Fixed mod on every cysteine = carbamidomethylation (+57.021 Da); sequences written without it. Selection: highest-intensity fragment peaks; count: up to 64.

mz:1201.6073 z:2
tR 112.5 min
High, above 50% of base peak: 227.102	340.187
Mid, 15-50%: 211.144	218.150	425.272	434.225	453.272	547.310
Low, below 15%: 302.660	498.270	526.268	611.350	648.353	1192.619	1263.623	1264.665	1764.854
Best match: LPELWGGSADLAESNLTTITDAK (good)
Mods: none; Monoisotopic mass: 2401.2013 Da; Mass error: -0.5 ppm; Precursor neutral mass: 2401.200 Da; Order taken from the database: L1-P2, W5-A12, E13-T17, T20-D21, A22-K23
Peaks accounted for: 218.150 -> y2; 434.225 -> y4; 547.310 -> y5; 648.353 -> y6; 1192.619 -> y11; 211.144 -> b2; 340.187 -> b3; 453.272 -> b4; 425.272 -> a4; 227.102 -> PE internal; 526.268 -> PELW internal

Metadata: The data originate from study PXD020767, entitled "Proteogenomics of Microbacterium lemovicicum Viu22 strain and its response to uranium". Source species: Microbacterium sp. LEw-1055. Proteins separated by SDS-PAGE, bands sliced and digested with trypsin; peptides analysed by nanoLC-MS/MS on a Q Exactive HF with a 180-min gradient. The sample: strain: Viu22. The sample was digested using trypsin. MS used: Q Exactive HF.